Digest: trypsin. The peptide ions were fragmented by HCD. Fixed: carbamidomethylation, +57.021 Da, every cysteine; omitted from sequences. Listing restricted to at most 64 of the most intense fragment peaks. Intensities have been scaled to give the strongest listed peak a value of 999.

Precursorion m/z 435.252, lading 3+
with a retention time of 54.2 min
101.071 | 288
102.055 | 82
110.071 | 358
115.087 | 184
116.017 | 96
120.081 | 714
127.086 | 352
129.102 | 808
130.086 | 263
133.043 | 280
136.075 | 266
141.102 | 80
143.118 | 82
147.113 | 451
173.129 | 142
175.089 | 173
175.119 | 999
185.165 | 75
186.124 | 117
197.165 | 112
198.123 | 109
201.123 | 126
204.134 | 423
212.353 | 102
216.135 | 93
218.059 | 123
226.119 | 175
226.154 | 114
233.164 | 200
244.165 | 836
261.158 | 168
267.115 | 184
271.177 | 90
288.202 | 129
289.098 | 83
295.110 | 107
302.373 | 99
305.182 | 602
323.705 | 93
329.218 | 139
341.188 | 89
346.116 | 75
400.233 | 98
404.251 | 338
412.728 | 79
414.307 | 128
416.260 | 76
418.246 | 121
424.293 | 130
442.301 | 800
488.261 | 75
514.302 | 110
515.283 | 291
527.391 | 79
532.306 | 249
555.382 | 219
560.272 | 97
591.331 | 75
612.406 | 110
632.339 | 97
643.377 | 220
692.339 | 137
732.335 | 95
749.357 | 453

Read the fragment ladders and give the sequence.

The precursor sits at m/z 435.252 with charge 3+, so the neutral mass is 1302.734 Da.

y series, C-terminal residue first, counted from water plus a proton (19.018):
y1 147.113: +128.095 = K
y2 204.134: +57.021 = G
y3 305.182: +101.048 = T
y4 404.251: +99.069 = V
y5 532.306: +128.055 = Q
y6 692.339: +160.033 = C(+57.02)
y7 749.357: +57.018 = G
Between the last y ion and the whole peptide (MH+): 554.38 = a stretch of undetermined residues

For the b series, read from the N-terminus and start from a proton (1.007):
b2 216.135: +215.128 = possibly K + S (order not shown)
b3 329.218: +113.083 = L/I
b4 442.301: +113.083 = L/I
b5 555.382: +113.081 = L/I
b6 612.406: +57.024 = G

Reading, N- to C-terminus: <gap 215.128>LLLGCQVTGK (unresolved stretches are given as masses). Any L could be I.

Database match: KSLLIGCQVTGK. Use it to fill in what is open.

The gap of 215.128 is KS, calculated 215.127.
Whole peptide: calculated 1302.733 Da, measured 1302.734.

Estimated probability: 0.99
Fragment ions: 147.113 y_1 | 204.134 y_2 | 305.182 y_3 | 404.251 y_4 | 532.306 y_5 | 692.339 y_6 | 749.357 y_7 | 488.261 y_9(2+) | 216.135 b_2 | 329.218 b_3 | 442.301 b_4 | 555.382 b_5 | 612.406 b_6 | 129.102 y_1-H2O | 130.086 y_1-NH3 | 186.124 y_2-H2O | 514.302 y_5-H2O | 515.283 y_5-NH3 | 732.335 y_7-NH3 | 198.123 b_2-H2O | 424.293 b_4-H2O | 414.307 a_4 | 527.391 a_5 | 346.116 internal GCQ | 101.071 Imm-Q | 133.043 Imm-C(cam)